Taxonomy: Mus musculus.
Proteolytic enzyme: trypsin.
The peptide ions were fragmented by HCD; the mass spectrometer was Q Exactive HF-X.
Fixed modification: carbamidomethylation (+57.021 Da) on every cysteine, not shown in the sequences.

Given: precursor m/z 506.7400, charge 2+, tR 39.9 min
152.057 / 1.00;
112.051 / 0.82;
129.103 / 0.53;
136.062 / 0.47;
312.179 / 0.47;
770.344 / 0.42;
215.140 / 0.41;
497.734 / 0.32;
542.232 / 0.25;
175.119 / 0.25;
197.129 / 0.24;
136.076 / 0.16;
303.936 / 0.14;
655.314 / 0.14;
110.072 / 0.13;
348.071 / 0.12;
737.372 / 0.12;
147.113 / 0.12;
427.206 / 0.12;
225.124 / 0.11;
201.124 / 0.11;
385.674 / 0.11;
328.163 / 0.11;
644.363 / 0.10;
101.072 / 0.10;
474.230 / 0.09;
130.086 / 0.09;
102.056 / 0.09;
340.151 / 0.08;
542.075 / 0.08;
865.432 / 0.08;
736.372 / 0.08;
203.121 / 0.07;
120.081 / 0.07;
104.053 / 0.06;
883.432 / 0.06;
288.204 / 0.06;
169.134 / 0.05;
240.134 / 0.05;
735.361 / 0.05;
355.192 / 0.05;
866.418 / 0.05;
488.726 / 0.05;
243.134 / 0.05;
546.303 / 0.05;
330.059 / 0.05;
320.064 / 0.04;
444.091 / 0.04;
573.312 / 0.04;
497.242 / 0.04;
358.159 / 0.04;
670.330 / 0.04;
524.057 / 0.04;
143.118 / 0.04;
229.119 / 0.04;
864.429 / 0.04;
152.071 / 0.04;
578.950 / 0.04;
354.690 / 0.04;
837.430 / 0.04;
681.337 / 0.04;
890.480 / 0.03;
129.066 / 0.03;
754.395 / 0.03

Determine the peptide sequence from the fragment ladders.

For the precursor at m/z 506.7400 in charge state 2+, the neutral mass is 1011.465 Da.

y series from the C-terminal end, starting value H2O + H+ (19.018):
y1 175.119: +156.101 = R
y2 312.179: +137.060 = H
y3 427.206: +115.027 = D
y4 542.232: +115.026 = D
y5 655.314: +113.082 = L/I
y6 770.344: +115.030 = D
y7 883.432: +113.088 = L/I
Last y ion to MH+: 129.04 = E

Start at 1.007 (a proton) and follow the b series from the N-terminus:
b2 243.134: +242.127 = a gap consistent with E + L/I, or K + N
b3 358.159: +115.025 = D

The match is ELDLDDHR (calculated mass 1011.462 Da). Telling L from I takes more than these masses.

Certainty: 99%
Interpreted peaks:
- y2, 312.179
- y6, 770.344
- a2, 215.140
- prec-18^2+, 497.734
- y4, 542.232
- y1, 175.119
- y5, 655.314
- immonium H, 110.072
- y3, 427.206
- b2-18, 225.124
- y6^2+, 385.674
- y5^2+, 328.163
- a1, 102.056
- b3-18, 340.151
- y7-18, 865.432
- y7, 883.432
- b2, 243.134
- b3, 358.159